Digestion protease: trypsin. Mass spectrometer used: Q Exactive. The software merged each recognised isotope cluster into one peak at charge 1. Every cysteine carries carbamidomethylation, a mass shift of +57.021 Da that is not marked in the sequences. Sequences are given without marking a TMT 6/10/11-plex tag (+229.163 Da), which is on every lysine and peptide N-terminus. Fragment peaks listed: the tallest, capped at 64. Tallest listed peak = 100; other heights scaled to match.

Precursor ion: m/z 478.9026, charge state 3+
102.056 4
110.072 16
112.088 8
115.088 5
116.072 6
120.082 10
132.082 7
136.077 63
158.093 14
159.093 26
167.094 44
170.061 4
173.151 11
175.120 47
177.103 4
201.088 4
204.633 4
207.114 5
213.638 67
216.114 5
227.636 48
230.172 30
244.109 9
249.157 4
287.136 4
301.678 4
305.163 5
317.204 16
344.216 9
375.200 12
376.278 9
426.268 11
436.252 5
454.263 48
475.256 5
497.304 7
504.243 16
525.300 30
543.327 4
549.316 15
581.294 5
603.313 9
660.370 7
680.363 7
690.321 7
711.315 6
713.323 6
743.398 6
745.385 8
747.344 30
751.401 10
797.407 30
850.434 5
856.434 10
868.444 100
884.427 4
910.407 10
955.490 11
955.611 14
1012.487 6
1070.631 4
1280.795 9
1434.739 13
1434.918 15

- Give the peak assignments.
  175.120 y1 | 375.200 y3 | 504.243 y4 | 690.321 y5 | 747.344 y6 | 910.407 y7 | 317.204 b1 | 454.263 b2 | 227.636 b2++ | 525.300 b3 | 745.385 b5 | 158.093 y1-NH3 | 287.136 y2-NH3 | 244.109 y4-NH3++ | 436.252 b2-H2O | 426.268 a2 | 497.304 a3 | 201.088 internal EA | 102.056 immonium E | 110.072 immonium H | 112.088 immonium R-NH3 | 136.077 immonium Y | 159.093 immonium W | 230.172 whole tag

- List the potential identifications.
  {"SHAYGWEAER": "secure, 99%"}

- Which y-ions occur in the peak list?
  y1, y3, y4, y5, y6 and y7.

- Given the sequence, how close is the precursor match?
  The theoretical m/z is 478.9036, which gives an error of -2.2 ppm.

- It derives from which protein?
  Cysteine desulfurase IscS (iscS, Q0KCH2), residues 41 to 50.

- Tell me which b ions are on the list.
  b1, b2, b3 and b5.